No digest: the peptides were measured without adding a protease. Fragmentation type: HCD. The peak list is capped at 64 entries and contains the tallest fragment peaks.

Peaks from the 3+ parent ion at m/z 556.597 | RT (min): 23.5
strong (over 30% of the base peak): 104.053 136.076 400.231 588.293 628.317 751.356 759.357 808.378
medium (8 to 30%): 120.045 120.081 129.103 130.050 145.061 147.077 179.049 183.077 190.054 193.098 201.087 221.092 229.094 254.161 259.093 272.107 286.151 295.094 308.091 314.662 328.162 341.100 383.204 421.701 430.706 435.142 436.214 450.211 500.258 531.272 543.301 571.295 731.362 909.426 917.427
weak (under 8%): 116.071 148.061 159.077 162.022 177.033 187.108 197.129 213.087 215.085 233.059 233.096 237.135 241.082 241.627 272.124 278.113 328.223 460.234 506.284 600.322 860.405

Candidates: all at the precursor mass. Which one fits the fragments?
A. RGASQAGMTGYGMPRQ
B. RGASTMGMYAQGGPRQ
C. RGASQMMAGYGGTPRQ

A, which is RGASQAGMTGYGMPRQ.

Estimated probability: 99%
Interpreted peaks: 147.077 is y1, 400.231 is y3, 531.272 is y4, 588.293 is y5, 751.356 is y6, 808.378 is y7, 909.426 is y8, 500.258 is b5, 571.295 is b6, 286.151 is b6++, 628.317 is b7, 314.662 is b7++, 759.357 is b8, 860.405 is b9, 430.706 is b9++, 917.427 is b10, 130.050 is y1-NH3, 383.204 is y3-NH3, 241.627 is b5-H2O++, 421.701 is b9-H2O++, 450.211 is b10-H2O++, 543.301 is a6, 600.322 is a7, 731.362 is a8, 159.077 is int AS, 193.098 is int GY-CO, 215.085 is int MT-H2O, 221.092 is int GY, 233.096 is int MT, 254.161 is int PR, 278.113 is int GYG, 104.053 is immonium M, 136.076 is immonium Y